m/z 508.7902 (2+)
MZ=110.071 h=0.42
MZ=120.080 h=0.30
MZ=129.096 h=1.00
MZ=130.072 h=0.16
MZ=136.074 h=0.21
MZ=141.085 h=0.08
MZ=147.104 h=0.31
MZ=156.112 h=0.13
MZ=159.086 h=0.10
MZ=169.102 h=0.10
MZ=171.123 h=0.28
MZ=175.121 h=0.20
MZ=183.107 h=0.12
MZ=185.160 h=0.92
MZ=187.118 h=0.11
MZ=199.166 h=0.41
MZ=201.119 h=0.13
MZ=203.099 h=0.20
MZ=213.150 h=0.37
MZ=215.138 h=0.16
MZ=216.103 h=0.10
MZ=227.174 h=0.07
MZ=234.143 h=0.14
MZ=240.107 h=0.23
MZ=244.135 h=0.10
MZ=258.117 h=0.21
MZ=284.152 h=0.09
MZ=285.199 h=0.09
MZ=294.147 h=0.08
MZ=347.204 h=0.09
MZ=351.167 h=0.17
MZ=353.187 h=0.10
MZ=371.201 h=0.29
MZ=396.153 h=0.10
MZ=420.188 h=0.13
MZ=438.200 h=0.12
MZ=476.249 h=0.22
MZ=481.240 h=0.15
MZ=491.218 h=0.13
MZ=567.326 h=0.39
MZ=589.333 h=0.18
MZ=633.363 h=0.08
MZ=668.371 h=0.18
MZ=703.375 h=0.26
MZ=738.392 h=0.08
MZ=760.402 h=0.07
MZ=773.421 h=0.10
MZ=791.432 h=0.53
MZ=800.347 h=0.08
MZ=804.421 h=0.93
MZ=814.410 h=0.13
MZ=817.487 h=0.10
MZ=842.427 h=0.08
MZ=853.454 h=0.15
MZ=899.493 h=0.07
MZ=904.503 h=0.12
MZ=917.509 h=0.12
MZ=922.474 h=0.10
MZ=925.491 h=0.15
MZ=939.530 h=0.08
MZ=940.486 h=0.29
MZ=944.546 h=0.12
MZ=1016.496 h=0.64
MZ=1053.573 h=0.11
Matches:
  VLTNIETAR 99%
Modified residues: none
Explained intensity: 15%
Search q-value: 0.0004
Neutral mass: 1015.566 Da
Identified fragments:
MZ=110.071 h=0.42 annotation=unassigned
MZ=120.080 h=0.30 annotation=unassigned
MZ=129.096 h=1.00 annotation=unassigned
MZ=130.072 h=0.16 annotation=unassigned
MZ=136.074 h=0.21 annotation=unassigned
MZ=141.085 h=0.08 annotation=unassigned
MZ=147.104 h=0.31 annotation=unassigned
MZ=156.112 h=0.13 annotation=unassigned
MZ=159.086 h=0.10 annotation=unassigned
MZ=169.102 h=0.10 annotation=unassigned
MZ=171.123 h=0.28 annotation=unassigned
MZ=175.121 h=0.20 annotation=y1
MZ=183.107 h=0.12 annotation=unassigned
MZ=185.160 h=0.92 annotation=unassigned
MZ=187.118 h=0.11 annotation=unassigned
MZ=199.166 h=0.41 annotation=unassigned
MZ=201.119 h=0.13 annotation=unassigned
MZ=203.099 h=0.20 annotation=unassigned
MZ=213.150 h=0.37 annotation=unassigned
MZ=215.138 h=0.16 annotation=unassigned
MZ=216.103 h=0.10 annotation=unassigned
MZ=227.174 h=0.07 annotation=unassigned
MZ=234.143 h=0.14 annotation=unassigned
MZ=240.107 h=0.23 annotation=unassigned
MZ=244.135 h=0.10 annotation=unassigned
MZ=258.117 h=0.21 annotation=unassigned
MZ=284.152 h=0.09 annotation=unassigned
MZ=285.199 h=0.09 annotation=unassigned
MZ=294.147 h=0.08 annotation=unassigned
MZ=347.204 h=0.09 annotation=y3
MZ=351.167 h=0.17 annotation=unassigned
MZ=353.187 h=0.10 annotation=unassigned
MZ=371.201 h=0.29 annotation=unassigned
MZ=396.153 h=0.10 annotation=unassigned
MZ=420.188 h=0.13 annotation=unassigned
MZ=438.200 h=0.12 annotation=unassigned
MZ=476.249 h=0.22 annotation=y4
MZ=481.240 h=0.15 annotation=unassigned
MZ=491.218 h=0.13 annotation=unassigned
MZ=567.326 h=0.39 annotation=unassigned
MZ=589.333 h=0.18 annotation=y5
MZ=633.363 h=0.08 annotation=unassigned
MZ=668.371 h=0.18 annotation=unassigned
MZ=703.375 h=0.26 annotation=y6
MZ=738.392 h=0.08 annotation=unassigned
MZ=760.402 h=0.07 annotation=unassigned
MZ=773.421 h=0.10 annotation=unassigned
MZ=791.432 h=0.53 annotation=unassigned
MZ=800.347 h=0.08 annotation=unassigned
MZ=804.421 h=0.93 annotation=y7
MZ=814.410 h=0.13 annotation=unassigned
MZ=817.487 h=0.10 annotation=unassigned
MZ=842.427 h=0.08 annotation=unassigned
MZ=853.454 h=0.15 annotation=unassigned
MZ=899.493 h=0.07 annotation=y8-H2O
MZ=904.503 h=0.12 annotation=unassigned
MZ=917.509 h=0.12 annotation=y8
MZ=922.474 h=0.10 annotation=unassigned
MZ=925.491 h=0.15 annotation=unassigned
MZ=939.530 h=0.08 annotation=unassigned
MZ=940.486 h=0.29 annotation=unassigned
MZ=944.546 h=0.12 annotation=unassigned
MZ=1016.496 h=0.64 annotation=unassigned
MZ=1053.573 h=0.11 annotation=unassigned
Probably co-isolated: VLEQLSGQTPVHSK/3 at m/z 508.28, with y5 567.326, y6 668.371, y8 853.454, y9 940.486, y10 1053.573

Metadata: Enzymatic digestion was performed using trypsin.